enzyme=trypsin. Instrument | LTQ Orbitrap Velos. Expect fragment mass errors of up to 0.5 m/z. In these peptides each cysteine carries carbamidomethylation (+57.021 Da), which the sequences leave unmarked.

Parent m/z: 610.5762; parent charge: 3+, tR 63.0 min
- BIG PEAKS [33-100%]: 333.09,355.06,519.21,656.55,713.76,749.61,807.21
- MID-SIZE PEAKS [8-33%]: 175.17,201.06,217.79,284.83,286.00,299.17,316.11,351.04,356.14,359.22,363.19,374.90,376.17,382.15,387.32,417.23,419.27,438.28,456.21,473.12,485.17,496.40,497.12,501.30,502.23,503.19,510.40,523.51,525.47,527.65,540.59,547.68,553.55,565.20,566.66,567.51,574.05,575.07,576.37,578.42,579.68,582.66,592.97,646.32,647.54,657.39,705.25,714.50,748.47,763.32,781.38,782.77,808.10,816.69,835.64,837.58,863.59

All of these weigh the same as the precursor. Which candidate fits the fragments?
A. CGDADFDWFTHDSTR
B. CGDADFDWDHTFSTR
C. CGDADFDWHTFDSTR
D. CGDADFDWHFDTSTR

Candidate B. Matches (b and y ions) = 14 for A, 17 for B, 14 for C and 15 for D.

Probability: 99%
Peaks accounted for:
ion	m/z
y1	175.17
b3	333.09
y3	363.19
y4	510.40
b5	519.21
y8 2+	525.47
y10 2+	656.55
y11 2+	713.76
y6	748.47
y12 2+	749.61
b7	781.38
y13 2+	807.21
y14 2+	835.64
y7	863.59